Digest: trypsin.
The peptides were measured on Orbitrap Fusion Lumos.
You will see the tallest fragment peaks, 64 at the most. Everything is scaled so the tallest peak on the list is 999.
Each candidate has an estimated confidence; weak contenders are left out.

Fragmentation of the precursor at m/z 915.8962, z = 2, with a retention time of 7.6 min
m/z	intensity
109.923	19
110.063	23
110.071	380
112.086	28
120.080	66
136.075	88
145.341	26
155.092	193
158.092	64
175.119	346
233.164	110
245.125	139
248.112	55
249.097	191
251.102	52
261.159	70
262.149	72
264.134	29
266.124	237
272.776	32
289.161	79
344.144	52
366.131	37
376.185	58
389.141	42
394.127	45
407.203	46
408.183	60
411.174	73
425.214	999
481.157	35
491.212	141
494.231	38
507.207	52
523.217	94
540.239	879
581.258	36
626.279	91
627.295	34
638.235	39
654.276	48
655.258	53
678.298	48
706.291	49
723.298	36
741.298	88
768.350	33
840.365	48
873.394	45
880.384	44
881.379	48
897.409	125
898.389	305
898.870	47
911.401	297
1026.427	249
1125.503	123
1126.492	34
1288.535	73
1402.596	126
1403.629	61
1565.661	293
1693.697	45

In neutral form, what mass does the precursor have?
1829.778 Da, found by subtracting 1.00728 from the m/z and multiplying the difference by 2.

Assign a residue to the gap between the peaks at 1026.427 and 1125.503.
The separation is 99.076, consistent with valine (V) at residue mass 99.068.

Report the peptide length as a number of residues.
Residues: 14.

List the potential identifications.
HQYNYVDAVC[Carbamidomethyl]YENR
How sure: high, 99%

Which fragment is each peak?
Imm-H (110.071); Imm-R-NH3 (112.086); Imm-Y (136.075); y1-NH3 (158.092); y1 (175.119); b2-H2O (248.112); b2-NH3 (249.097); b2 (266.124); y2 (289.161); b3-H2O (411.174); int(YNYV) (540.239); y4 (581.258); a5 (678.298); b5 (706.291); y5 (741.298); y6 (840.365); y7 (911.401); y8 (1026.427); y9 (1125.503); y11 (1402.596); y12 (1565.661)

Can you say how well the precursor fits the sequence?
Compared with the calculated m/z (915.8968), the error amounts to -0.7 ppm.

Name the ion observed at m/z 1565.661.
The ion at m/z 1565.661 is y12, corresponding to the last 12 residues (YNYVDAVCYENR), charge 1+.

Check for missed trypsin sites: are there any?
The peptide contains none.

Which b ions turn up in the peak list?
b2 and b5.